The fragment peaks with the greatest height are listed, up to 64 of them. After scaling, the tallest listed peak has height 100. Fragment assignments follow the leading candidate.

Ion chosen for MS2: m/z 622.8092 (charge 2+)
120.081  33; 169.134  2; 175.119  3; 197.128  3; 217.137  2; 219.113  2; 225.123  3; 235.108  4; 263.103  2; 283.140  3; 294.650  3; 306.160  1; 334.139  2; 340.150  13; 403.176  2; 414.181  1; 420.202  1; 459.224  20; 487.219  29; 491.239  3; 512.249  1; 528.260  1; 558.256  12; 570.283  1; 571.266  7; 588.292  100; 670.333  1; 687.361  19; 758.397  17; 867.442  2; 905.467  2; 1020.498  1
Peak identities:
175.12	y1 +R
306.16	y2 +M
420.20	y3 +N
491.24	y4 +A
588.29	y5 +P
294.65	y5^2
687.36	y6 +V
758.40	y7 +A
905.47	y8 +F
1020.50	y9 +D
225.12	b2 +(pyro)-QI
340.15	b3 +D
487.22	b4 +F
558.26	b5 +A
403.18	y3-NH3
571.27	y5-NH3
670.33	y6-NH3
197.13	a2
459.22	a4
219.11	internal FA
235.11	internal DF-CO
263.10	internal DF
283.14	internal PAN
334.14	internal DFA
414.18	internal PANM
120.08	imm F
What it could be:
  (pyro)-QIDFAVPANMR - 99%
Molecular formula: C55H85N15O16S; Intensity explained: 97%; Bond coverage: 9 of 10; From protein: Persulfide dioxygenase ETHE1, mitochondrial (ETHE1, O95571); Protein's organism: Homo sapiens; Measured neutral mass: 1243.604 Da; Order not fixed by the main ion series: Q1-I2

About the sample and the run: The biological source of the sample is Homo sapiens. The fragments were produced by HCD.